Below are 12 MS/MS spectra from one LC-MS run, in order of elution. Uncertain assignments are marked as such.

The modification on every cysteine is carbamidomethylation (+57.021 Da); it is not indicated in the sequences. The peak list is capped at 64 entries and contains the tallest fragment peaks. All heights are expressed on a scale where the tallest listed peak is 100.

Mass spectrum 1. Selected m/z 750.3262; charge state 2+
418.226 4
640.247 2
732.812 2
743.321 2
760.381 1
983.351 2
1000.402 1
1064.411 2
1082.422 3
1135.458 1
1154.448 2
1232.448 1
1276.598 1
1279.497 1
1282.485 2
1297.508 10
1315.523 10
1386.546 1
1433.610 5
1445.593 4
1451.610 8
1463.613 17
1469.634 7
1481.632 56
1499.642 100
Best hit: IASGNGSEQDVAEAK + an aluminium ion in place of three protons (+23.958 Da) (site open)
Reliability: 40%
Assignments:
- y4, 418.226
- y7, 760.381
- y9, 1000.402
- y13, 1315.523
- y14, 1386.546
- b10, 983.351
- b11, 1082.422
- b13, 1282.485
- y11-NH3, 1154.448
- y13-H2O, 1297.508
- b11-H2O, 1064.411
- b12-H2O, 1135.458
- prec, 1499.642

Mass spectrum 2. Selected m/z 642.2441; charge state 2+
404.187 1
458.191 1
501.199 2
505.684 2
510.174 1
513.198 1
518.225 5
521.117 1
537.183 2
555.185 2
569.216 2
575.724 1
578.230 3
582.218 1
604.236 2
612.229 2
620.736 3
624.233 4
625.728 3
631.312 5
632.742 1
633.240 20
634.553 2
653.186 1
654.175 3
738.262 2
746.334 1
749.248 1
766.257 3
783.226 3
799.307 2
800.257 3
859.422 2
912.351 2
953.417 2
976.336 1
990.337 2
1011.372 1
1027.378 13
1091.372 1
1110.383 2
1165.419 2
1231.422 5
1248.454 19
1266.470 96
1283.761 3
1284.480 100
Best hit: EQNIDLNNDR with an iron(III) ion in place of three protons (+52.911 Da) (unlocalised)
Reliability: 40%
Assignments:
- y3, 404.187
- y4, 518.225
- y5, 631.312
- y6, 746.334
- y7, 859.422
- b5, 653.186
- b6, 766.257
- y4-NH3, 501.199
- b4-NH3, 521.117
- b8-H2O, 976.336
- b9-H2O, 1091.372
- a6, 738.262
- prec-H2O^2, 633.240

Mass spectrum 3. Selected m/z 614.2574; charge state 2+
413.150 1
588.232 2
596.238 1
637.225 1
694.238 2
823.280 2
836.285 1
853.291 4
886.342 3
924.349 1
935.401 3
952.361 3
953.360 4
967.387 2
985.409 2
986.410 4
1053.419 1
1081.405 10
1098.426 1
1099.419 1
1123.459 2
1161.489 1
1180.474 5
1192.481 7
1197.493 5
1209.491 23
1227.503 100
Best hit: NQVLESEVEK with an iron(III) ion in place of three protons (+52.911 Da); the site is not settled
Reliability: 40%
Assignments:
- y7, 886.342
- y8, 985.409
- b5, 637.225
- b7, 853.291
- b8, 952.361
- b9, 1081.405
- prec, 1227.503

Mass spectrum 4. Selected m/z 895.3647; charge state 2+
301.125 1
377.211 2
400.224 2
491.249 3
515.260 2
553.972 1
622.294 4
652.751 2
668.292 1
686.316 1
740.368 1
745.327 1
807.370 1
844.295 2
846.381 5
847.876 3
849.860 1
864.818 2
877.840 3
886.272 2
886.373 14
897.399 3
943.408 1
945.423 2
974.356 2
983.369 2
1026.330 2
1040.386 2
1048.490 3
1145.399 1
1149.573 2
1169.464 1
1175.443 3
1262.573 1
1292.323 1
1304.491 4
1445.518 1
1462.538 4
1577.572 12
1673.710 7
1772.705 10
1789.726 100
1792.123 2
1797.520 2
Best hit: IVDASENSS[Phospho]GQMNTTR
Reliability: 80%
Also possible: IVDASENS[Phospho]SGQMNTTR - 15%
The peaks do not settle the modification site.
Assignments (first sequence):
- y3, 377.211
- y4, 491.249
- y5, 622.294
- y7, 807.370
- y8, 974.356
- y10, 1175.443
- y11, 1304.491
- y11^2, 652.751
- y13, 1462.538
- y14, 1577.572
- b9, 983.369
- b10, 1040.386
- y13-NH3, 1445.518
- prec-H3PO4^2, 846.381
- prec-H2O^2, 886.373
- prec, 1789.726

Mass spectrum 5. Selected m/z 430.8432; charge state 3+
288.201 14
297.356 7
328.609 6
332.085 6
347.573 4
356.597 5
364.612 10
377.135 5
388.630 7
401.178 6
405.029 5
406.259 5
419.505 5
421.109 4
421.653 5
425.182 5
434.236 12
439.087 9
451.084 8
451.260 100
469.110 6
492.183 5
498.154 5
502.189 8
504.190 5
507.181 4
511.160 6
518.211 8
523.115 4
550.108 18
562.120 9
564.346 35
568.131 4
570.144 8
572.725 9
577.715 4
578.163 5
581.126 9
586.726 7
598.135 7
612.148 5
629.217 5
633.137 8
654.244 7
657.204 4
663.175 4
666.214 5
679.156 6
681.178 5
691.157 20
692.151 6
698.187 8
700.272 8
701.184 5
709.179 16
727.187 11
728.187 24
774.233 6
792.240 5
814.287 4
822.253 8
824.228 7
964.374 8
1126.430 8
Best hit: not identified

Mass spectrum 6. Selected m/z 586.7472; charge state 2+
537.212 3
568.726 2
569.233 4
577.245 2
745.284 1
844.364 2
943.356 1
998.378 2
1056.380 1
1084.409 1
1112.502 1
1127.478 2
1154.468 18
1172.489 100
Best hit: VNDVFELQR and an iron(III) ion in place of three protons (+52.911 Da), position not fixed by the fragments
Reliability: 40%
Assignments:
- y5, 745.284
- y6, 844.364
- y8^2, 537.212
- b8, 998.378
- y8-NH3, 1056.380
- prec, 1172.489

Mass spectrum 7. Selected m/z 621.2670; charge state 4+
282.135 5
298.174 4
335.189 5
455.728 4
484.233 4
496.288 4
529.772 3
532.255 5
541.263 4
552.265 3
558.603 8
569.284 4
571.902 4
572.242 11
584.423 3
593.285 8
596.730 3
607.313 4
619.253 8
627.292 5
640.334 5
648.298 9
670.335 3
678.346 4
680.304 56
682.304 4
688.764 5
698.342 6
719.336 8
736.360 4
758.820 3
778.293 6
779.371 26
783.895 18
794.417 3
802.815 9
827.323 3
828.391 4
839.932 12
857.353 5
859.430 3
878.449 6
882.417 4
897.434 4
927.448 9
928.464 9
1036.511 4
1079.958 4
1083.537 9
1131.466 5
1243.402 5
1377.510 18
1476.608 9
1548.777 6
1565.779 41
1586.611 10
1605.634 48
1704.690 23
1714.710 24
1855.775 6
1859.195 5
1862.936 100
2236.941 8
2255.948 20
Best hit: VEPTAEAAPSVEPSADVVSEESTK, carrying an iron(III) ion in place of three protons (+52.911 Da) at an undetermined site
Reliability: 40%
Assignments:
- y3, 335.189
- y5, 593.285
- y6, 680.304
- y7, 779.371
- y8, 878.449
- y16^2, 857.353
- y18, 1855.775
- b6, 627.292
- b7, 698.342
- y22-NH3, 2236.941
- b16-H2O, 1586.611
- a3, 298.174
- a7, 670.335
- int(PTAEAA), 541.263

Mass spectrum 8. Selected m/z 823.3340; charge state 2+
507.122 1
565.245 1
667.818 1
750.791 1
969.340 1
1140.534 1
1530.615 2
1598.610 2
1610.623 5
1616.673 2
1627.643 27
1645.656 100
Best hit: DLSHAYEVLSDSEK plus an iron(III) ion in place of three protons (+52.911 Da), site not determined
Reliability: 40%
Assignments:
- y5, 565.245
- y13, 1530.615
- prec, 1645.656

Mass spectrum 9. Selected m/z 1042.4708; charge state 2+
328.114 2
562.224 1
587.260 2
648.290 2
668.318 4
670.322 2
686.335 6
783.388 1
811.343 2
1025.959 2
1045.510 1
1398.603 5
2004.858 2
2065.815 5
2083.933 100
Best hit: GAVDETLPNYGGVYAGN[Deamidated]GSNK
Reliability: 45%
Also possible: GAVDETLPNYGGVYAGNGSN[Deamidated]K - 10%
The peaks do not settle the modification site.
Assignments (first sequence):
- y7, 648.290
- y8, 811.343
- y14, 1398.603
- b7, 686.335
- b8, 783.388
- b7-H2O, 668.318
- prec, 2083.933

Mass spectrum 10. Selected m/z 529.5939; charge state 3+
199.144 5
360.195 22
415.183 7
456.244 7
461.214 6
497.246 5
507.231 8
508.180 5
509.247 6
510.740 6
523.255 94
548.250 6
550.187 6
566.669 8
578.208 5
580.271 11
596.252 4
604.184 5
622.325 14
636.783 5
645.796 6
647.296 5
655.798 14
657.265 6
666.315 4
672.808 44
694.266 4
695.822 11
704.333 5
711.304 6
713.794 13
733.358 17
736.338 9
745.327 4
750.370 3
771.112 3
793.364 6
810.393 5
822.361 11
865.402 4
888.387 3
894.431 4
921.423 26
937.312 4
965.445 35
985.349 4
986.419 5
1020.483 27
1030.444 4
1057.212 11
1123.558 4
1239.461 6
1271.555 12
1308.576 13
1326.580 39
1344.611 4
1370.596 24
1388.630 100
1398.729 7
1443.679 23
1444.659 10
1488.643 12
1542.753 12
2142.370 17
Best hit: VVGEVTLDQVYGGAR with an aluminium ion in place of three protons (+23.958 Da) (unlocalised)
Reliability: 40%
Assignments:
- y4, 360.195
- y5, 523.255
- y6, 622.325
- y7, 750.370
- y8, 865.402
- y12^2, 666.315
- y13, 1388.630
- b2, 199.144
- b9, 965.445
- y7-NH3, 733.358
- y13-H2O, 1370.596
- int(LDQV), 456.244

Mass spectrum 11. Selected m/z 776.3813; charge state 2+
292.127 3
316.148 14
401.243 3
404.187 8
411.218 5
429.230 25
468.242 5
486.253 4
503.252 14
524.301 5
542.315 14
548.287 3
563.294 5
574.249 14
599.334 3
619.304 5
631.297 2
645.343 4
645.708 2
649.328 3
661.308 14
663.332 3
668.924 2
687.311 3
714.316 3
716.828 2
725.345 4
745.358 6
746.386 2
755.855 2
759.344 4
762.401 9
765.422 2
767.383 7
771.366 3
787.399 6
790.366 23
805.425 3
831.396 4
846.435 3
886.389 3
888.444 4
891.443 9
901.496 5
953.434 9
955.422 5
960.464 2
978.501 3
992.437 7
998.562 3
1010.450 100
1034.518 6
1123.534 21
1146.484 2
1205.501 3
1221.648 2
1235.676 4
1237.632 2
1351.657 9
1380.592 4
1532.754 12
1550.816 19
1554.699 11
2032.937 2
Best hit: SIDLIGYESAVNN[Deamidated]R
Reliability: 65%
Also possible: SIDLIGYESAVN[Deamidated]NR - 35%
The peaks do not settle the modification site.
Assignments (first sequence):
- y3, 404.187
- y4, 503.252
- y7, 790.366
- y8, 953.434
- y9, 1010.450
- y10, 1123.534
- y12, 1351.657
- b3, 316.148
- b4, 429.230
- b5, 542.315
- b6, 599.334
- b7, 762.401
- b8, 891.443
- y9-H2O, 992.437
- b4-H2O, 411.218
- b5-H2O, 524.301
- b9-H2O, 960.464
- prec-H2O^2, 767.383

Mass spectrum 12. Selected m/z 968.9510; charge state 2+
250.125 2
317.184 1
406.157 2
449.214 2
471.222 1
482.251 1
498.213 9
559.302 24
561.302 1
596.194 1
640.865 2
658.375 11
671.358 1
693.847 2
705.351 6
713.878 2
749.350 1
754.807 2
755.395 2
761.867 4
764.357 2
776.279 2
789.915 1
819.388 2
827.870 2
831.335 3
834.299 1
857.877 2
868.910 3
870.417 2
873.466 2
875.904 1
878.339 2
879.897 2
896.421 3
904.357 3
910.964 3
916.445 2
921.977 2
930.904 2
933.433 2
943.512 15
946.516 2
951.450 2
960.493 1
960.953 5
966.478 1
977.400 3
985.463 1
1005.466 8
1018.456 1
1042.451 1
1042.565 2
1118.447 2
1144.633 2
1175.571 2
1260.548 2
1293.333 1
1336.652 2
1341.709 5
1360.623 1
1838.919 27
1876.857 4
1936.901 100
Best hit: AEDVT[Phospho]PTTVADVVPESVK
Reliability: 90%
Mass error: -10.5 ppm | Explained intensity: 54%
Assignments:
- y5, 559.302
- y6, 658.375
- y10, 1042.565
- y13, 1341.709
- y13^2, 671.358
- y14^2, 761.867
- y16^2, 868.910
- y17^2, 933.433
- b5, 596.194
- b5-H3PO4, 498.213
- b7-H2O, 776.279
- b9-H3PO4, 896.421
- prec, 1936.901

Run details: Origin (species): Periconia digitata. Recorded for this sample: strain: Y3 (CNCM I-4278); material: mycelium. Digested with trypsin. The instrument in this experiment was timsTOF Pro.